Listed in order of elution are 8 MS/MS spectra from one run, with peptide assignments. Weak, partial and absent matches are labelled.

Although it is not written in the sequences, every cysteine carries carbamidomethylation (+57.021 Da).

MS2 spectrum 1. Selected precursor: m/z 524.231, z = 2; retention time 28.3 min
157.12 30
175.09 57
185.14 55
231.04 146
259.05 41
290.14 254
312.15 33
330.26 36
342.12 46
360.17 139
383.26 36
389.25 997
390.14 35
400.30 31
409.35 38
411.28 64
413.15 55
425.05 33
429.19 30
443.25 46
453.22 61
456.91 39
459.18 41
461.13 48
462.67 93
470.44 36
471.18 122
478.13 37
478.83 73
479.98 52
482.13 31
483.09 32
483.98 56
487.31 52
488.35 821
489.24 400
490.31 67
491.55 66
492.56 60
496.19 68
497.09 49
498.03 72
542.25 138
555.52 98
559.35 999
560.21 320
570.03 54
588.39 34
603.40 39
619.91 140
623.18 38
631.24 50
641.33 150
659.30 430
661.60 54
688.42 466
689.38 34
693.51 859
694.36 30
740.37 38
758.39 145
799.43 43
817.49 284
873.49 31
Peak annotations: y1 175.09, y2 290.14, y3 389.25, y4 488.35, y5 559.35, y6 688.42, y7 817.49, b2 231.04, b3 360.17, b6 659.30, b7 758.39, b8 873.49, y1-18 157.12, y7-18 799.43, b3-18 342.12, b4-18 471.18, b5-18 542.25, b6-18 641.33, b7-18 740.37, y3 iso1 390.14, y6 iso1 689.38
Candidate peptides:
1) N[+0.9840]DEEAVVDR - 99%

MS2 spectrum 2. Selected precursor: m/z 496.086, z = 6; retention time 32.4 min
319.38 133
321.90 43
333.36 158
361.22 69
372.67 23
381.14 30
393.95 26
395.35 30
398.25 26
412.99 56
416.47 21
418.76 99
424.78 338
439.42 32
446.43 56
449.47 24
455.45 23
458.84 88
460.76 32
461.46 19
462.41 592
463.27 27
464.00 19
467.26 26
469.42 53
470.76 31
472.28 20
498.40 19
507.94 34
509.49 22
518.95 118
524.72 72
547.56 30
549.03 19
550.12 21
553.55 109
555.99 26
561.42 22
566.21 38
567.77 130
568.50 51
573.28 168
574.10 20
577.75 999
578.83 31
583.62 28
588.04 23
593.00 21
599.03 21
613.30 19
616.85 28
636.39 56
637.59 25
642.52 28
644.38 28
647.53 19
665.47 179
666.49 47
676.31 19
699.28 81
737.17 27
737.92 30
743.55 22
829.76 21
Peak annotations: y6 699.28, y8(2+) 462.41, b5 566.21, b6 665.47, b6(2+) 333.36, b17(3+) 567.77, y16(3+) or b11(2+) 553.55, b6 iso1 666.49
Candidate peptides:
1) RKIPAVPN[+0.9840]GTAAHGEAEPHGGHSGPELQR - 55%

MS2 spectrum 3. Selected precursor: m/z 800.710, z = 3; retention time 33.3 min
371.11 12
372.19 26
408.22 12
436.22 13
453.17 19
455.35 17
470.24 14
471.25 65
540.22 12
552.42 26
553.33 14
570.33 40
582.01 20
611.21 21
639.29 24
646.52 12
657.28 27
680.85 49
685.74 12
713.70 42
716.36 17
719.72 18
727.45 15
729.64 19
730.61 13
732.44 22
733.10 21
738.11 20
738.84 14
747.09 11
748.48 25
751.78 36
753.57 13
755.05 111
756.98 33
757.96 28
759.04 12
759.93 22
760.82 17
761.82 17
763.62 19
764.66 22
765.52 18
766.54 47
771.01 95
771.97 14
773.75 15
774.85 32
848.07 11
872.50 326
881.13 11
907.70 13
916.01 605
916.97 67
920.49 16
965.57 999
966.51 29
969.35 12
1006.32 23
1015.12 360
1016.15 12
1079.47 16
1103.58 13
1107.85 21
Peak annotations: y12(2+) 680.85, y14(2+) 759.93, y16(2+) 872.50, y17(2+) 916.01, y18(2+) 965.57, y19(2+) 1015.12, b4 372.19, b5 471.25, b6 570.33, b7 657.28, b6-18 552.42, b7-18 639.29
Candidate peptides:
1) NAGQ[+0.9840]VVSPQSAPACAENKNDVSR - 45%
2) N[+0.9840]AGQVVSPQSAPACAENKNDVSR - 40%
Localization is not certain.

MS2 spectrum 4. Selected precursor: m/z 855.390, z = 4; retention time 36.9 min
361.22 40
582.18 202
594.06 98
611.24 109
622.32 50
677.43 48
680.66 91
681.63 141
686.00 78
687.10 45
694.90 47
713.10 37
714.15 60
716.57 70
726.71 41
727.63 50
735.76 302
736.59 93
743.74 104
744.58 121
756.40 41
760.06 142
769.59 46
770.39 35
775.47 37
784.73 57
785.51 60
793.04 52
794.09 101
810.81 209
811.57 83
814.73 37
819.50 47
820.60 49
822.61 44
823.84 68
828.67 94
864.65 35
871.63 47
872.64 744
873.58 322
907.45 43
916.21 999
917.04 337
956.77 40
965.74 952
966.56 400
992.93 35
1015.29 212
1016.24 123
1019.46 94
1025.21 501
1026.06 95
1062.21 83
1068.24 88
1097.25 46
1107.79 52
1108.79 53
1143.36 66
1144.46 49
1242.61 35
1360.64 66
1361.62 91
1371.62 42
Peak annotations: y3 361.22, y12 1360.64, y13(2+) 716.57, y14(2+) 760.06, y15(2+) 823.84, y16(2+) 872.64, y16(3+) 582.18, y17(2+) 916.21, y17(3+) 611.24, y18(2+) 965.74, y19(2+) 1015.29, y21(2+) 1107.79, y22(2+) 1143.36, y29(3+) 1025.21, b7 775.47, b13(2+) 694.90, b14(2+) 744.58, b15(2+) 794.09, b13-17 1371.62, b16-18(2+) 828.67, y30(3+) or b21-18(2+) 1068.24
Candidate peptides:
1) QSEPN[+0.9840]SMDKNAGQVVSPQSAPACAENKNDVSR with an M+2 precursor - 25%
2) QSEPNSMDKN[+0.9840]AGQVVSPQSAPACAENKNDVSR with an M+2 precursor - 25%
3) QSEPNSMDKNAGQVVSPQSAPACAENKN[+0.9840]DVSR with an M+2 precursor - 10%
4) QSEPNSMDKNAGQVVSPQSAPACAEN[+0.9840]KNDVSR with an M+2 precursor - 10%

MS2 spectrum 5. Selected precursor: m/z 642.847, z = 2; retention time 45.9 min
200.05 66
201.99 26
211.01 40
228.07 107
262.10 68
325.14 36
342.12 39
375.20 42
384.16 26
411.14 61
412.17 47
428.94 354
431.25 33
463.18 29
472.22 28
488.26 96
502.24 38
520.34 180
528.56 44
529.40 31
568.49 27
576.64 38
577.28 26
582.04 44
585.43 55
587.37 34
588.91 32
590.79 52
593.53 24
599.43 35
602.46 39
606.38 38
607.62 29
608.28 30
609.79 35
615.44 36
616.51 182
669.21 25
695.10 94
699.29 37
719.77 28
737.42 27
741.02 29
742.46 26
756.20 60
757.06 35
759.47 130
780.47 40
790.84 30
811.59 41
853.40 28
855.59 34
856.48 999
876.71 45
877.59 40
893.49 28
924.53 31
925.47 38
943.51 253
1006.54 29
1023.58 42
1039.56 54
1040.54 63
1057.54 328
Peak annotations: y2 262.10, y3 375.20, y4 488.26, y5 587.37, y7 759.47, y8 856.48, y8(2+) 428.94, y9 943.51, y10 1057.54, b2 228.07, b3 342.12, b10 1023.58, y7-17 742.46, y9-18 925.47, y10-18 1039.56, y10-17 1040.54, y10-18(2+) 520.34, b2-17 211.01, b3-17 325.14, b4-18 411.14, b9-17 893.49, b10-17 1006.54, a2 200.05
Candidate peptides:
1) NLNSPN[+0.9840]GVLLSR - 95%

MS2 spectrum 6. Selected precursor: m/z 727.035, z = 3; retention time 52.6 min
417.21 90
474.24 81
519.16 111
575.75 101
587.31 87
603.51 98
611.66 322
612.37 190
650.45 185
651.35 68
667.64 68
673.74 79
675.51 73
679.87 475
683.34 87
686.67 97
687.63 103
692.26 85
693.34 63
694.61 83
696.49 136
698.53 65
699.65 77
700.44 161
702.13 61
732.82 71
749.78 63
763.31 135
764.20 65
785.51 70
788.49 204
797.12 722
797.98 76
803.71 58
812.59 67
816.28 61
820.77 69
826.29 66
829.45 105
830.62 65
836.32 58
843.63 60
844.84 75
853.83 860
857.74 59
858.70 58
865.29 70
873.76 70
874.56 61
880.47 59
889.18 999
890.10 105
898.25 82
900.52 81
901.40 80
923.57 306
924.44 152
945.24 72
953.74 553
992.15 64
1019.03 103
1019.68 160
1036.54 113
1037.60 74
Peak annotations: y7 829.45, y8 900.52, y10(2+) 575.75, y11(2+) 611.66, y12(2+) 675.51, y14(2+) 797.12, y15(2+) 853.83, y16(2+) 889.18, y17(2+) 953.74, y18(2+) 1019.03, y18(3+) 679.87, b5 474.24, b6 587.31, b17(2+) 898.25, y7 iso1 830.62
Candidate peptides:
1) AAMEALQS[+27.9949]QALHATSQQPLR - 85%

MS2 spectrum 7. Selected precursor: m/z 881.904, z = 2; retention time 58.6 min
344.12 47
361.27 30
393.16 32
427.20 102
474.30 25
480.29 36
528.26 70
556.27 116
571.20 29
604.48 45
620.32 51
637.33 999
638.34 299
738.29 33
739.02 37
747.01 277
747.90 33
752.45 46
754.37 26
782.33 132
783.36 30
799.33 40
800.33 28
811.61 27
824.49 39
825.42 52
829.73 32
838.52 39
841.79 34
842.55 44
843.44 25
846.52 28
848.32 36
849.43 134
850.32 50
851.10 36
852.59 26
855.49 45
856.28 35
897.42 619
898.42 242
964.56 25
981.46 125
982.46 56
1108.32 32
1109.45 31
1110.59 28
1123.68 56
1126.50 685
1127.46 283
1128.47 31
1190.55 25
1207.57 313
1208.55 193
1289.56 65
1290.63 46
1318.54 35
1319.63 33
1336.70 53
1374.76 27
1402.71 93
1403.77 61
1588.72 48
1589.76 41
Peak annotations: y2 361.27, y3 474.30, y4 637.33, y5 752.45, y7 981.46, y9 1207.57, y9(2+) 604.48, y10 1336.70, y11(2+) 747.01, b3 427.20, b4 556.27, b6 782.33, b7 897.42, b9 1126.50, b10 1289.56, b11 1402.71, b12 1588.72, y2-17 344.12, y4-17 620.32, y6-17 849.43, y9-17 1190.55, y10-18 1318.54, a4 528.26, a6 754.37, y4 iso1 638.34, b6 iso1 783.36, y6-17 iso1 850.32, b7 iso1 898.42, y7 iso1 982.46, b9 iso1 1127.46, y9 iso1 1208.55, b10 iso1 1290.63, b11 iso1 1403.77, b12 iso1 1589.76
Candidate peptides:
1) [+27.9949]-IEREPEDNDYLWR - 85%

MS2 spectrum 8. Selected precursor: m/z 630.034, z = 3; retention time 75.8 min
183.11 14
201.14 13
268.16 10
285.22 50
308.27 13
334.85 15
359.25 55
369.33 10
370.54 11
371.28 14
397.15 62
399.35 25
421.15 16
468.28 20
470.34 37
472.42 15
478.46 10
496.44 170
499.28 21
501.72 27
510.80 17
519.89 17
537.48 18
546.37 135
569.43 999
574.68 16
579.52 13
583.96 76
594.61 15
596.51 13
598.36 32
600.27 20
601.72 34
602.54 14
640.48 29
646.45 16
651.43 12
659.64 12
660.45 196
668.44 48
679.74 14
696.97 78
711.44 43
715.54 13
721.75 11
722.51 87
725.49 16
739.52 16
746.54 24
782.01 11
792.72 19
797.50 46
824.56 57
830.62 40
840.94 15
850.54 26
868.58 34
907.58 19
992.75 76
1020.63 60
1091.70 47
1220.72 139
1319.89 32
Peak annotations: y3 359.25, y5 569.43, y5(2+) 285.22, y6 668.44, y7 797.50, y7(2+) 399.35, y8 868.58, y11(2+) 583.96, y12(2+) 640.48, y13(2+) 696.97, y14(2+) 746.54, y16(2+) 830.62, b4 397.15, b5 496.44, b7 722.51, b9 907.58, b10 1020.63, b11 1091.70, b11(2+) 546.37, b12 1220.72, b13 1319.89, b13(2+) 660.45
Candidate peptides:
1) [+27.9949]-LSPAVLLQGLAEVPIPSR - 80%
2) LS[+27.9949]PAVLLQGLAEVPIPSR - 5%
Localization is not certain.

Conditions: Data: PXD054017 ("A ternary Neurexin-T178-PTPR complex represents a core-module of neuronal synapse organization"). Species in the dataset: Mus musculus and Rattus norvegicus. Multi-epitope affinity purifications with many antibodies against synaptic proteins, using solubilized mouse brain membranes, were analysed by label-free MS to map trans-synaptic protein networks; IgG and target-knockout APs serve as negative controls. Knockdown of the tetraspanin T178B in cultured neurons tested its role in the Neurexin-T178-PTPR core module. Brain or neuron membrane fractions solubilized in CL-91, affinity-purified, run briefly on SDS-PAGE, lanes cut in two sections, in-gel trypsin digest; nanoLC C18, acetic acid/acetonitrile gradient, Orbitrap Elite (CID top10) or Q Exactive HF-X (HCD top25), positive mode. Experimental condition: material: brain membrane fraction; treatment: affinity purification with anti-TAFA2; method: Orbitrap Elite, CID top10. The enzyme used for digestion was trypsin. Fragmentation | CID. Fragments were measured at unit resolution, so match them within 0.5 m/z.